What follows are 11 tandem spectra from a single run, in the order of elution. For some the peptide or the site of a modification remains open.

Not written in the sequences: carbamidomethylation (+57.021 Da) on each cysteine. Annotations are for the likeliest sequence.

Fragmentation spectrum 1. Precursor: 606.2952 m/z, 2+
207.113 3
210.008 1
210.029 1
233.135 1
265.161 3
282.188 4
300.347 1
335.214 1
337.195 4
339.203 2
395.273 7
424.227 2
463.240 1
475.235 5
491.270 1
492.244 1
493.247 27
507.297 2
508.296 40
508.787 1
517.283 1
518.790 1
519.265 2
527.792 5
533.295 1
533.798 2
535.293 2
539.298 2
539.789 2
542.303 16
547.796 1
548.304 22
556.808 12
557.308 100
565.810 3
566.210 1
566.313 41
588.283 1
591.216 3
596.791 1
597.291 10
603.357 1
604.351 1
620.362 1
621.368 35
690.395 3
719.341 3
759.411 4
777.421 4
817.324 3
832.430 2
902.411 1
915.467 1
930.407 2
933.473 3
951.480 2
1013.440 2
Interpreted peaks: 557.308 prec-H3PO4(2+); 621.368 y5; 493.247 b5-H3PO4; 597.291 prec-H2O(2+); 395.273 y3; 777.421 y7-H3PO4; 337.195 b3; 282.188 y2; 817.324 b7; 265.161 y2-NH3; 690.395 y6-H3PO4; 933.473 b9-H3PO4; 719.341 b7-H3PO4; 930.407 b8; 832.430 b8-H3PO4; 424.227 b4; 1013.440 b9-H2O; 519.265 y8(2+); 603.357 y5-H2O; 902.411 a8
Best match: SSR[+6.0201]SS[+79.9663]PELTR[+6.0201]
Confidence in the match: 0.99
Modified residues: a heavy SILAC label on R3, phosphorylation on S5 and a heavy SILAC label on R10
Share of listed intensity explained: 53%
Neutral mass: 1210.576 Da

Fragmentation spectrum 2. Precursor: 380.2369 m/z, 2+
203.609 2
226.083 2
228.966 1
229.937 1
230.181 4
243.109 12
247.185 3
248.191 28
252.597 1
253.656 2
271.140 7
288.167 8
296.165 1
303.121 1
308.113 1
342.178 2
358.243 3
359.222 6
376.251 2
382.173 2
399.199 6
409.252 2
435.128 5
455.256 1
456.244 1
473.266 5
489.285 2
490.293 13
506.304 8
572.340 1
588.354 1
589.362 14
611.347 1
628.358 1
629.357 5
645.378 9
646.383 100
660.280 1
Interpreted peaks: 646.383 y6; 248.191 y2; 589.362 y5; 490.293 y4; 243.109 internal-NQ; 271.140 internal-GVN; 399.199 internal-GVNQ; 359.222 y3-NH3; 629.357 y6-NH3; 473.266 y4-NH3; 230.181 y2-H2O; 376.251 y3; 342.178 internal-VNQ; 572.340 y5-NH3
Best match: IGVNQPK[+4.0251]
Confidence in the match: 0.99
Modified residues: a SILAC label on K7
Share of listed intensity explained: 77%
Neutral mass: 758.459 Da

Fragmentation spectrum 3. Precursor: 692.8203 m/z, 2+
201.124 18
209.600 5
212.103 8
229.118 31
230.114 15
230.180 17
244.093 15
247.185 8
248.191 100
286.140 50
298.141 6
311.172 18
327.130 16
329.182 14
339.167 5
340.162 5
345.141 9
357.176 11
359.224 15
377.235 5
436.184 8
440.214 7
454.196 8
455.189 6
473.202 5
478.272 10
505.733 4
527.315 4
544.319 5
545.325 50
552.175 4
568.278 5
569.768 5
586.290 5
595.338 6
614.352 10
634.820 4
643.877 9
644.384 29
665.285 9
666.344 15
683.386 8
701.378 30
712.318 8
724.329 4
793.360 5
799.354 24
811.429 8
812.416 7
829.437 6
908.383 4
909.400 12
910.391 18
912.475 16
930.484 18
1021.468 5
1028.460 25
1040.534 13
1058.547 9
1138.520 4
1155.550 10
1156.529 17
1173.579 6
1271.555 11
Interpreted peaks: 248.191 y2; 286.140 b3; 545.325 y5; 229.118 b2; 701.378 y7-H3PO4; 1028.460 y9; 799.354 y7; 201.124 a2; 930.484 y9-H3PO4; 910.391 y8-NH3; 1156.529 y11; 230.180 y2-H2O; 230.114 internal-TQ; 359.224 y3-H2O; 244.093 internal-DGA; 329.182 a4; 909.400 y8-H2O; 357.176 b4; 1271.555 y12; 614.352 y6-H3PO4; 345.141 internal-DGAT; 1058.547 y11-H3PO4; 712.318 y6; 212.103 internal-TQ-H2O; 440.214 b5-H2O; 1173.579 y12-H3PO4; 298.141 internal-PAE; 829.437 y8-H3PO4; 377.235 y3; 586.290 b6; 568.278 b6-H2O; 339.167 b4-H2O; 505.733 y9-H2O(2+); 1138.520 y11-H2O; 527.315 y5-H2O
Best match: IDGATQSS[+79.9663]PAEPK[+4.0251]
Confidence in the match: 0.99
Modified residues: phosphorylation on S8 and a SILAC label on K13
Share of listed intensity explained: 70%
Neutral mass: 1383.626 Da

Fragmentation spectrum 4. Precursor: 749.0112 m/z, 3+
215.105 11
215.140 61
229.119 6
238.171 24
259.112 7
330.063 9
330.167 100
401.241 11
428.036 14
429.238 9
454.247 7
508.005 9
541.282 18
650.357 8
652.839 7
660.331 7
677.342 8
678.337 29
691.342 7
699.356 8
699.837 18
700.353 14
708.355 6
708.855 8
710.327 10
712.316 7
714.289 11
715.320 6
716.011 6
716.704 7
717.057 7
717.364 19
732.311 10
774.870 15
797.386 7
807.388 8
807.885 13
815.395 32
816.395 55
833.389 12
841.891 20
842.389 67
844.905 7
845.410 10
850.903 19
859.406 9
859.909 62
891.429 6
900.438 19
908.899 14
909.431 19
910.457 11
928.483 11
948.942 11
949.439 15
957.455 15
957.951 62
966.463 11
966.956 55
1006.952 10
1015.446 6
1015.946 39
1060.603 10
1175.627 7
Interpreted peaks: 330.167 b3; 859.909 y15-H3PO4(2+); 215.140 b2; 816.395 y14-H3PO4(2+); 966.956 y17-H3PO4(2+); 1015.946 y17(2+); 815.395 y7; 678.337 y6; 238.171 y2; 717.364 y12(2+); 541.282 y5; 774.870 y13(2+); 908.899 y15(2+); 215.105 internal-DV; 928.483 y8; 401.241 a4; 1060.603 y9; 429.238 b4; 708.855 y12-NH3(2+); 652.839 y11(2+); 454.247 y4; 1175.627 y10; 797.386 y7-H2O; 660.331 y6-H2O; 229.119 internal-LD; 708.355 y12-H2O(2+)
Best match: TLDVST[+79.9663]DEEDK[+4.0251]IHHSSESK[+4.0251]
Confidence in the match: 0.85
Alternatives: TLDVS[+79.9663]TDEEDK[+4.0251]IHHSSESK[+4.0251] [0.15]
Modified residues: phosphorylation on T6, a SILAC label on K11 and a SILAC label on K19
Share of listed intensity explained: 55%
Neutral mass: 2244.012 Da

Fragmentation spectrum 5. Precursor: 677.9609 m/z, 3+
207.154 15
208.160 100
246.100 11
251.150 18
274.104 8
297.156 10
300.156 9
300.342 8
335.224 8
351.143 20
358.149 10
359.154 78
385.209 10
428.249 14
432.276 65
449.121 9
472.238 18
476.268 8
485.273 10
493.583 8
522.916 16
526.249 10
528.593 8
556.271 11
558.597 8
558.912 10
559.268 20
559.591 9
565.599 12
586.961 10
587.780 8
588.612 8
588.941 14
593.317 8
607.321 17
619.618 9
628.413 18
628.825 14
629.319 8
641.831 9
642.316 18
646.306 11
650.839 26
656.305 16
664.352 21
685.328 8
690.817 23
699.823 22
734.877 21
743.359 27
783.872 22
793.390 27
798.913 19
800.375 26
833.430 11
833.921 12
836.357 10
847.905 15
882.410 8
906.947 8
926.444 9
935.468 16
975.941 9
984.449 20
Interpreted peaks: 793.390 y7; 664.352 y6; 251.150 b2; 476.268 y4
Best match: LHQLS[+79.9663]GS[+79.9663]DQLESTAHSR[+6.0201]
Confidence in the match: 0.60
Neutral mass: 2030.861 Da

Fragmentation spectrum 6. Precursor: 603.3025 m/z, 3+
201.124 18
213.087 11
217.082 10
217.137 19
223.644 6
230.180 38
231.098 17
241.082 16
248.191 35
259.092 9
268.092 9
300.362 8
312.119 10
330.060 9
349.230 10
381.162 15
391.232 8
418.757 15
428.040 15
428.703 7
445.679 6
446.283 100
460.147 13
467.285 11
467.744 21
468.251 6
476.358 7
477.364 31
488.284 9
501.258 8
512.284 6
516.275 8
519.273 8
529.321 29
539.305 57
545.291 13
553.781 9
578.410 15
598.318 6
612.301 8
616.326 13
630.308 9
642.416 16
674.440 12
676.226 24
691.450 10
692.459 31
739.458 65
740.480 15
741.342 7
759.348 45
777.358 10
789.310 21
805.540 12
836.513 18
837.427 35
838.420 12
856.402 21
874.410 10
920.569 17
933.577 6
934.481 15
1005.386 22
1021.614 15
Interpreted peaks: 446.283 y4; 739.458 y7-H3PO4; 759.348 b7-H2O; 837.427 y7; 529.321 y5-H3PO4; 856.402 b8-H2O; 467.744 y8(2+); 836.513 y8-H3PO4; 231.098 a2; 241.082 b2-H2O; 418.757 y8-H3PO4(2+); 934.481 y8; 467.285 y9-H3PO4(2+); 312.119 b3-H2O; 349.230 y3; 777.358 b7; 874.410 b8; 630.308 b6-H2O; 259.092 b2; 519.273 b5; 516.275 y9(2+); 501.258 b5-H2O; 428.703 b8-H2O(2+); 223.644 y4(2+)
Best match: EEAGK[+4.0251]EEPPPLT[+79.9663]PPAR[+6.0201]
Confidence in the match: 0.99
Modified residues: a SILAC label on K5, phosphorylation on T12 and a heavy SILAC label on R16
Share of listed intensity explained: 45%
Neutral mass: 1806.886 Da

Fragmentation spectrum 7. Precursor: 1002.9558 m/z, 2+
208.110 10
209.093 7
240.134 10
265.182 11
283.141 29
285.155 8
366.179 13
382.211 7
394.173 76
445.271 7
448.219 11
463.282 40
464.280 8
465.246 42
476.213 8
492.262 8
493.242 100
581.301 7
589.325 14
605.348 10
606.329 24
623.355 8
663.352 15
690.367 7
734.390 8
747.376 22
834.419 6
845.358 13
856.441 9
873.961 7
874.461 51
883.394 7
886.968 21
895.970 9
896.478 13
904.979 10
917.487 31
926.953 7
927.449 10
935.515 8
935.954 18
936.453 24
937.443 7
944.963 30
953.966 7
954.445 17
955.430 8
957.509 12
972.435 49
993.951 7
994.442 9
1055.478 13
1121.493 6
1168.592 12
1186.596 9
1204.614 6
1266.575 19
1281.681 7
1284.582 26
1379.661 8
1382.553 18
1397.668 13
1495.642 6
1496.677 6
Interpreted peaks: 493.242 b5-NH3; 394.173 b4-NH3; 874.461 y9-H3PO4; 972.435 y9; 463.282 y4; 283.141 b3; 1284.582 y13-H3PO4; 606.329 b6-NH3; 1382.553 y13; 663.352 b7-NH3; 589.325 y6-H3PO4; 1055.478 y10-H3PO4; 1397.668 y14-H3PO4; 265.182 y2; 208.110 b2-H2O; 605.348 b6-H2O; 994.442 prec-NH3(2+); 285.155 internal-GQV; 623.355 b6; 492.262 b5-H2O; 734.390 b8-NH3; 382.211 internal-PGQV; 445.271 y4-H2O; 690.367 y7-H3PO4; 993.951 prec-H2O(2+); 209.093 b2-NH3; 953.966 prec-H3PO4(2+); 1495.642 y14
Best match: QPGQVIGATT[+79.9663]PSTGS[+79.9663]PTNK[+4.0251]
Confidence in the match: 0.95
Modified residues: phosphorylation on T10, phosphorylation on S15 and a SILAC label on K19
Share of listed intensity explained: 56%
Neutral mass: 2003.897 Da

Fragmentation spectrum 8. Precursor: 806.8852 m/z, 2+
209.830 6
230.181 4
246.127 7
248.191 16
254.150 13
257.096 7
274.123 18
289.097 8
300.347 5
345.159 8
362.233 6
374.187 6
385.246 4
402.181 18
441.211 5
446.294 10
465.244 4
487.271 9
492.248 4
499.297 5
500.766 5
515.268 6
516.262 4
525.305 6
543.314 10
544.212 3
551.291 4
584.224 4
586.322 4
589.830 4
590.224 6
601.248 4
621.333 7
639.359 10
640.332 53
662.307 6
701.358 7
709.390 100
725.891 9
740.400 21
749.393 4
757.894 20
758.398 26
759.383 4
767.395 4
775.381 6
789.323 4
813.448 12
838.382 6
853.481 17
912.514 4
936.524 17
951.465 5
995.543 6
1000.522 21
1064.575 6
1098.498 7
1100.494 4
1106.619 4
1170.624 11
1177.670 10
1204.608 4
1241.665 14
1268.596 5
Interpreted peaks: 758.398 prec-H3PO4(2+) iso1; 740.400 y7-H3PO4; 1000.522 y9-H3PO4; 757.894 prec-H3PO4(2+); 274.123 b2; 402.181 b4; 853.481 y8-H3PO4; 248.191 y2; 1241.665 y12-H3PO4; 1170.624 y11-H3PO4; 639.359 y6-H3PO4; 487.271 a5; 289.097 internal-CAG; 345.159 b3; 701.358 y13-H3PO4(2+); 1098.498 y9; 246.127 a2; 621.333 y12-H3PO4(2+); 374.187 a4; 838.382 y7; 775.381 b7; 362.233 y3; 662.307 b6; 515.268 b5; 1268.596 y11; 499.297 y4; 500.766 y9-H3PO4(2+); 951.465 y8; 1204.608 y11-CH4SO; 230.181 y2-H2O
Best match: LCAGIM[+15.9949]ITAS[+79.9663]HNPK[+4.0251]
Confidence in the match: 0.70
Alternatives: LCAGIM[+15.9949]IT[+79.9663]ASHNPK[+4.0251] [0.30]
Neutral mass: 1611.756 Da

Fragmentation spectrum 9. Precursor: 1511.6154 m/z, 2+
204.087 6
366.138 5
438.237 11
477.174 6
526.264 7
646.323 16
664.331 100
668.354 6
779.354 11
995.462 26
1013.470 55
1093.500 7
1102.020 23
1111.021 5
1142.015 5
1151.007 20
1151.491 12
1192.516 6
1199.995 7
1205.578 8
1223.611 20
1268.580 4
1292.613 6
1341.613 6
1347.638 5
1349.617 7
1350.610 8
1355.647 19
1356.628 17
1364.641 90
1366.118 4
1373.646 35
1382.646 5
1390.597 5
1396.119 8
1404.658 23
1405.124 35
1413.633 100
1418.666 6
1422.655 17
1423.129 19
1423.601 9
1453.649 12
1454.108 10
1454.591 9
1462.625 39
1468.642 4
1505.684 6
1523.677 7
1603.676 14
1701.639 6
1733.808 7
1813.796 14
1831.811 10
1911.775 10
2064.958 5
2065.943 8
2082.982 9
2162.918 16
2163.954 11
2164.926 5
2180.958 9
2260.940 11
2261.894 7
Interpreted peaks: 664.331 y6; 1013.470 y9; 1462.625 prec-H3PO4(2+); 995.462 y9-H2O; 1223.611 y11; 1151.007 y20-H3PO4(2+); 646.323 y6-H2O; 2260.940 b20-H3PO4; 438.237 y4; 779.354 y7; 1911.775 b17-H3PO4; 1350.610 y24-H3PO4(2+); 1205.578 y11-H2O; 1199.995 y20(2+); 526.264 b6-H3PO4; 1292.613 y12-H3PO4; 1701.639 b15-H3PO4; 1390.597 y12
Best match: S[+79.9663]GGLQTPECLS[+79.9663]REGS[+79.9663]PIPHDPEFGSK
Confidence in the match: 0.70
Alternatives: SGGLQT[+79.9663]PECLS[+79.9663]REGS[+79.9663]PIPHDPEFGSK [0.15]
Neutral mass: 3021.216 Da

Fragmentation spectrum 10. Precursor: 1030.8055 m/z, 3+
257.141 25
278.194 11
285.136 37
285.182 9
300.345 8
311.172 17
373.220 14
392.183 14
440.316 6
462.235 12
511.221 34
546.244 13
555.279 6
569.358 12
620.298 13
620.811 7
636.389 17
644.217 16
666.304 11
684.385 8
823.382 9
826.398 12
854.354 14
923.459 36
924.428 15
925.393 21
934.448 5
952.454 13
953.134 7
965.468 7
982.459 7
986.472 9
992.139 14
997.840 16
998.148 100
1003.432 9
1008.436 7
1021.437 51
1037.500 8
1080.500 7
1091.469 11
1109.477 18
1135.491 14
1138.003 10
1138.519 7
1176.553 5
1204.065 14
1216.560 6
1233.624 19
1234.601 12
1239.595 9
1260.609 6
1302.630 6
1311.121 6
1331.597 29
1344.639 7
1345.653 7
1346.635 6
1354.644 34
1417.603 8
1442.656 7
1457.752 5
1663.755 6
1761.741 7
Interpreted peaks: 998.148 prec-H3PO4(3+); 285.136 b2; 1354.644 y11-H3PO4; 257.141 a2; 1204.065 y20-H3PO4(2+); 569.358 y4; 278.194 y2; 285.182 y4(2+); 1239.595 y10-H3PO4; 684.385 y5; 965.468 y16-H3PO4(2+); 1080.500 y18-H3PO4(2+); 1260.609 y21-H3PO4(2+); 440.316 y3
Best match: HFSTLK[+4.0251]DDDLVEFSDLES[+79.9663]EDDER[+6.0201]PR[+6.0201]
Confidence in the match: 0.55
Alternatives: HFSTLK[+4.0251]DDDLVEFS[+79.9663]DLESEDDER[+6.0201]PR[+6.0201] [0.40]
Neutral mass: 3089.395 Da

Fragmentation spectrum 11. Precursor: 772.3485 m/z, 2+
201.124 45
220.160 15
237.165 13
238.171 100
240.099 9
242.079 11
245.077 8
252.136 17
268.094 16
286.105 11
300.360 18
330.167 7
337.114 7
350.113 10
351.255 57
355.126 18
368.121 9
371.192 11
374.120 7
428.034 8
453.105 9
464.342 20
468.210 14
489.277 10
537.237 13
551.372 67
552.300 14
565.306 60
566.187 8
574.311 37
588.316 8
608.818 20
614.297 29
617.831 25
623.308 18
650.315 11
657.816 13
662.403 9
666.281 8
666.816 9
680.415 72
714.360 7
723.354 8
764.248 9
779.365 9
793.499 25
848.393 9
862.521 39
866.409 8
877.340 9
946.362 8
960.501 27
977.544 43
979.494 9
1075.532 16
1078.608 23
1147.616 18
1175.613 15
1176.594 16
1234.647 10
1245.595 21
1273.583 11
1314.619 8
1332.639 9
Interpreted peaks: 238.171 y2; 680.415 y6; 551.372 y5; 351.255 y3; 201.124 b2; 977.544 y9-H3PO4; 862.521 y8-H3PO4; 960.501 y8; 793.499 y7; 1245.595 y11-H3PO4; 464.342 y4; 1075.532 y9; 220.160 y2-H2O; 371.192 b4-H3PO4; 489.277 y9-H3PO4(2+); 350.113 b3-H2O; 662.403 y6-H2O; 666.816 y12-H3PO4(2+); 1332.639 y12-H3PO4; 368.121 b3; 566.187 b5-H2O; 723.354 prec-H3PO4(2+); 330.167 internal-LES
Best match: LSS[+79.9663]TDS[+79.9663]LESLLSK[+4.0251]
Confidence in the match: 0.98
Modified residues: phosphorylation on S3, phosphorylation on S6 and a SILAC label on K13
Share of listed intensity explained: 52%
Neutral mass: 1542.682 Da

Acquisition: The sample was sourced from Homo sapiens. The study asks why CD22BBz CAR T-cells respond poorly to antigen-low leukemia, using SILAC phosphoproteomics. CD22BBz CAR Jurkat cells were co-incubated for 15 minutes with NALM6 cells expressing wild-type or low CD22. Heavy and light CAR-Jurkat cells were mixed per replicate, with label-flip in two of four replicates. Sample conditions: strain: Jurkat (CD22BBz CAR clone) co-incubated with NALM6; material: cells; time: 15 min co-incubation; extract: phosphopeptides (TiO2 and Fe-NTA enrichment); fraction: high pH fraction 11. The digesting enzyme was trypsin. The fragmentation method was HCD, and the measurements were made on Q Exactive HF-X.